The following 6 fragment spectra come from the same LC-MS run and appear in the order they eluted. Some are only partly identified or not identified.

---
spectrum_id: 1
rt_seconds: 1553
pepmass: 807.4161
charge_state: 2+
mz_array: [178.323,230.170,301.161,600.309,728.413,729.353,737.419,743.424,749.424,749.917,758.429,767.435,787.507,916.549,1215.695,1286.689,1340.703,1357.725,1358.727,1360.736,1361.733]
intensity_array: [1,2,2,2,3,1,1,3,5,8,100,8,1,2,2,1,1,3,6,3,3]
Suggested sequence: (tmt)-AK(tmt)EELGEGS(ph)R - 0.90
Molecular formula: C59[13C]8H115N16[15N]2O25P | Theoretical neutral mass: 1612.8227 Da | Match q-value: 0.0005 | Protein match: Trimeric intracellular cation channel type A (Tmem38a, Q3TMP8) | Taxon: Mus musculus
Interpreted peaks: b3 787.507, b4 916.549, b7 1215.695, y3-H3PO4 301.161, y6-H3PO4 600.309, y7-H3PO4 729.353, p-H3PO4++ 758.429, tag ion 230.170

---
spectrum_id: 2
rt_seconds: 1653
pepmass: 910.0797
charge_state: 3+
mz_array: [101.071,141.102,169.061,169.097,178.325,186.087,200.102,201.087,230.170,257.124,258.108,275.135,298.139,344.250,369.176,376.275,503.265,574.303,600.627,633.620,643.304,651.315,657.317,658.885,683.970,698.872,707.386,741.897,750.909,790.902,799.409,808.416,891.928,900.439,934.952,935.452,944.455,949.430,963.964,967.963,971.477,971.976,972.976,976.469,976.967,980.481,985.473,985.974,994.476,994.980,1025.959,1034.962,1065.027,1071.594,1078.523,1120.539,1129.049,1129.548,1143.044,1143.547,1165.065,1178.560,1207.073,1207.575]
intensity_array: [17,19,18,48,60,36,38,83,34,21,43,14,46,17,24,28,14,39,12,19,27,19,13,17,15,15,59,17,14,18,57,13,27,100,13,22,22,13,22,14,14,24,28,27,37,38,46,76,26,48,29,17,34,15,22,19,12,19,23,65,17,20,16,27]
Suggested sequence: (tmt)-RVAEGTVERADS(ph)DSDSTPAEAGQA - 0.70 / (tmt)-RVAEGTVERADSDS(ph)DSTPAEAGQA - 0.20
The site of the modification is ambiguous.
Protein match: Zinc fingers and homeoboxes protein 2 (Zhx2, Q8C0C0) | Taxon: Mus musculus
Interpreted peaks for the leading candidate: y3 275.135, y7 643.304, b8 1071.594, b11++ 707.386, b15++ 949.430, y2-H2O 200.102, y2-NH3 201.087, y3-H2O 257.124, y3-NH3 258.108, b11-NH3++ 698.872, b12-H3PO4++ 741.897, b13-H3PO4++ 799.409, b15-H3PO4++ 900.439, b17-H3PO4++ 994.476, b17-NH3++ 1034.962, b19-H3PO4++ 1078.523, b20-H3PO4++ 1143.044, b21-H3PO4++ 1178.560, b22-H3PO4++ 1207.073, int. PAE 298.139, int. PAEA 369.176, imm(Q) 101.071, tag ion 230.170, b17-H3PO4++ iso1 994.980, b22-H3PO4++ iso1 1207.575

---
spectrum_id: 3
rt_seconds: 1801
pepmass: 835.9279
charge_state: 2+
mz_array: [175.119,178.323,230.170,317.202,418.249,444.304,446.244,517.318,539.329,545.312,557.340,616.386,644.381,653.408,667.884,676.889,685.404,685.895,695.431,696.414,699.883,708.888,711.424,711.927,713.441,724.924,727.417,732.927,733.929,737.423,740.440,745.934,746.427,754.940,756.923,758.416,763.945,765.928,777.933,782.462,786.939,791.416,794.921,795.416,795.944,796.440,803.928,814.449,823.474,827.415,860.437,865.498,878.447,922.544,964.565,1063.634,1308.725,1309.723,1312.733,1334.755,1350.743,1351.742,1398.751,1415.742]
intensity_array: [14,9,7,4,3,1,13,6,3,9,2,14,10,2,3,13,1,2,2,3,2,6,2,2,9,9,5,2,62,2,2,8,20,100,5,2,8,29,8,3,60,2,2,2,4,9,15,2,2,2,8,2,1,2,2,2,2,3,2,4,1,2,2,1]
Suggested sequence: (tmt)-SEVVM(ox)S(ph)PATLRR - 0.98
Molecular formula: C64[13C]4H121N19[15N]O24PS | Theoretical neutral mass: 1669.8425 Da | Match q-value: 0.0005 | Protein match: Xin actin-binding repeat-containing protein 2 (Xirp2, Q4U4S6) | Taxon: Mus musculus
Interpreted peaks: y1 175.119, y3 444.304, y5 616.386, y6 713.441, b1 317.202, b2 446.244, b3 545.312, b4 644.381, b5 791.416, y6-H2O 695.431, y6-NH3 696.414, y7-H3PO4 782.462, b5-CH4SO 727.417, b6-H3PO4 860.437, b11-H3PO4 1398.751, b11-H3PO4++ 699.883, a2 418.249, a3 517.318, p-H3PO4++ 786.939, p-CH4SO++ 803.928, p-NH3++ 827.415, int. PATLR 539.329, tag ion 230.170

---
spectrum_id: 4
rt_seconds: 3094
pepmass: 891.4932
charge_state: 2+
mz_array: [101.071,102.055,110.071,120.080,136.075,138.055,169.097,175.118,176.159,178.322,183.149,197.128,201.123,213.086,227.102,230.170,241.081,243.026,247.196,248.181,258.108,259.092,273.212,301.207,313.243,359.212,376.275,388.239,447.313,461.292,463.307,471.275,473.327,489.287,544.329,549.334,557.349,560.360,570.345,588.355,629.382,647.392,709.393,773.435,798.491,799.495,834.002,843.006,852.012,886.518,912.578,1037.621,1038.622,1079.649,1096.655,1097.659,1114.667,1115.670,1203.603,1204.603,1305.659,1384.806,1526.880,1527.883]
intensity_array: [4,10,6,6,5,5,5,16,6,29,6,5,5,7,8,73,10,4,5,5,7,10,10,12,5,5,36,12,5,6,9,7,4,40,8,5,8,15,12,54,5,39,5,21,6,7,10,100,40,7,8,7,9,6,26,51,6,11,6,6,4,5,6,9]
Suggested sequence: (tmt)-ASTVPIIGS(ph)PSSK(tmt) - 0.99
Molecular formula: C70[13C]8H135N16[15N]2O26P | Theoretical neutral mass: 1780.9742 Da | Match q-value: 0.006 | Protein match: Protein FAM13A (Fam13a, Q8BGI4) | Taxon: Mus musculus
Interpreted peaks: y1 376.275, y2 463.307, y4 647.392, b1 301.207, b2 388.239, b3 489.287, b4 588.355, b6 798.491, y4-H2O 629.382, y6-H3PO4 773.435, y7-H3PO4 886.518, y9-H3PO4 1096.655, b3-H2O 471.275, b4-H2O 570.345, b9-H3PO4 1037.621, a1 273.212, a3 461.292, a4 560.360, tag ion 230.170, b9-H3PO4 iso1 1038.622

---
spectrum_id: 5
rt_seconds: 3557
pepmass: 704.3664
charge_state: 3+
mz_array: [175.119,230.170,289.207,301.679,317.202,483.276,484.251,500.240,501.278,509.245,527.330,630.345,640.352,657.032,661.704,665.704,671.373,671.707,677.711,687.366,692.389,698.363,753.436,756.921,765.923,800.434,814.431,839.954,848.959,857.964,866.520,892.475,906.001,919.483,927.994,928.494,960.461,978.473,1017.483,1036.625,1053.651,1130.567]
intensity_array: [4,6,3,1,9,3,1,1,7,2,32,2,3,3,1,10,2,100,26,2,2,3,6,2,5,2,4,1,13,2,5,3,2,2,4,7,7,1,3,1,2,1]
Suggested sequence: (tmt)-SPS(ph)FGTGDGLLLRPQTR - 0.95
Molecular formula: C86[13C]4H149N25[15N]O30P | Theoretical neutral mass: 2110.0775 Da | Protein match: Rho guanine nucleotide exchange factor 17 (Arhgef17, Q80U35) | Taxon: Mus musculus
Interpreted peaks: y1 175.119, y4 501.278, y9 1053.651, y9++ 527.330, y13++ 692.389, y14++ 765.923, b1 317.202, y4-NH3 484.251, y5-NH3 640.352, y6-NH3 753.436, y7-NH3 866.520, y9-NH3 1036.625, y15-H3PO4++ 800.434, y16-H3PO4++ 848.959, b3-H3PO4 483.276, b4-H3PO4 630.345, b5-H3PO4 687.366, b8-H3PO4 960.461, b9-H3PO4 1017.483, b10-H3PO4 1130.567, b13-H3PO4++ 756.921, a1 289.207, p-H3PO4+++ 671.707, p-H2O+++ 698.363, tag ion 230.170

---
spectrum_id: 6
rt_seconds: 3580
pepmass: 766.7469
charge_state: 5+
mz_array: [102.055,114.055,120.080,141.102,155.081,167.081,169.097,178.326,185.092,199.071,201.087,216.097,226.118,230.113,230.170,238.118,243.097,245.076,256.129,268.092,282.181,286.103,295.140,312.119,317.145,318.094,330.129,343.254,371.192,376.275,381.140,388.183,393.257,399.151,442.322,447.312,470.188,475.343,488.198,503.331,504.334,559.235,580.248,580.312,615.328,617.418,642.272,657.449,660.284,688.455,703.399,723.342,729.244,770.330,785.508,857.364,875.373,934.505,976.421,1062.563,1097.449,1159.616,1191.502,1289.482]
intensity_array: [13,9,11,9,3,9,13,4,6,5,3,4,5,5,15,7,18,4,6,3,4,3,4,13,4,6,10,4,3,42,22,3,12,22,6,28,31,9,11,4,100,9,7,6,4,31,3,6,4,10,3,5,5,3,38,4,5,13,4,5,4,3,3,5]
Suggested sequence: (ac)-AESSAATQSPSVSSSSSGAEPSALGGGGGS(ph)PGAC(mmts)PALGAK(tmt) - 0.20 / (ac)-AESSAATQSPS(ph)VSSSSSGAEPSALGGGGGSPGAC(mmts)PALGAK(tmt) - 0.15 / (ac)-AESSAATQSPSVS(ph)SSSSGAEPSALGGGGGSPGAC(mmts)PALGAK(tmt) - 0.10 / (ac)-AESSAATQSPSVSS(ph)SSSGAEPSALGGGGGSPGAC(mmts)PALGAK(tmt) - 0.10
The site of the modification is ambiguous.
Interpreted peaks for the leading candidate: y1 376.275, y2 447.312, y3 504.334, y4 617.418, y5 688.455, y6 785.508, y6++ 393.257, y7 934.505, y9 1062.563, y10 1159.616, y10++ 580.312, b1 114.055, b2 243.097, b3 330.129, b5 488.198, b6 559.235, b7 660.284, b9 875.373, b3-H2O 312.119, b4-H2O 399.151, b5-H2O 470.188, b7-H2O 642.272, b8-H2O 770.330, b9-H2O 857.364, int. PA-CO 141.102, int. PG 155.081, int. SP-H2O 167.081, int. PA 169.097, int. SP 185.092, int. AE 201.087, int. QS 216.097, int. PGA 226.118, int. TQ 230.113, int. PSA-H2O 238.118, int. PSA 256.129, int. PAL 282.181, int. TQS 317.145, int. AC(mmts)P 318.094, int. SPSV 371.192, int. ATQS 388.183, imm(E) 102.055, tag ion 230.170

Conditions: The biological source of the sample is Mus musculus. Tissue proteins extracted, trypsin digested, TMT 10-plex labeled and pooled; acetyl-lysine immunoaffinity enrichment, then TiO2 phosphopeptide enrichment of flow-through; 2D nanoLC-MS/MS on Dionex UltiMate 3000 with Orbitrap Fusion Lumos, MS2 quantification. The sample: strain: C57BL/6J; material: quadriceps muscle; extract: TiO2 phosphopeptide enrichment (acetyl-lysine flow-through); sex: female; mixed groups: young, aged, aged + Corylin, pooled reference. The digesting enzyme was trypsin. The mass spectrometer was Orbitrap Fusion Lumos.